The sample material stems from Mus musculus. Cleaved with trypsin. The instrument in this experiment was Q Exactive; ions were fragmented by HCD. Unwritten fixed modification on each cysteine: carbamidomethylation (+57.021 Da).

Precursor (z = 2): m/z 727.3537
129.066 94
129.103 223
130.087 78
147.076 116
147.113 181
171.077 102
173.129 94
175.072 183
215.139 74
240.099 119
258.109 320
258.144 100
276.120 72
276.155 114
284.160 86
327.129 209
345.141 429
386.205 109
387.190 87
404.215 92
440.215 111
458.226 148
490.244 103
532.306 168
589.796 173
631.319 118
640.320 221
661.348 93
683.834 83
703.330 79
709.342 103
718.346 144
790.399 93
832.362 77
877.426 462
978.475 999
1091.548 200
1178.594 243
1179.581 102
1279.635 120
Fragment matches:
y1: 147.11
y2: 276.16
y3: 404.22
y4: 532.31
y5: 661.35
y6: 790.40
y7: 877.43
y8: 978.48
y9: 1091.55
y10: 1178.59
y10²⁺: 589.80
y11: 1279.64
y11²⁺: 640.32
y12²⁺: 683.83
b2: 175.07
b3: 276.12
y1-H2O: 129.10
y1-NH3: 130.09
y2-H2O: 258.14
y3-H2O: 386.21
y3-NH3: 387.19
y11-H2O²⁺: 631.32
b3-H2O: 258.11
b4-H2O: 345.14
b5-H2O: 458.23
a2: 147.08
precursor-H2O²⁺: 718.35
internal LT: 215.14
Match: SSTSLTSEEKQEK (99%)
Calculated monoisotopic mass: 1452.6944 Da
Precursor mass error: -1.1 ppm
Explained intensity: 81%
Bonds covered: 12 of 12
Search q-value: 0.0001
Protein: Synaptotagmin-4 (Syt4, P40749)
Location: 141-153
Taxon: Mus musculus
Order not shown by the fragments: none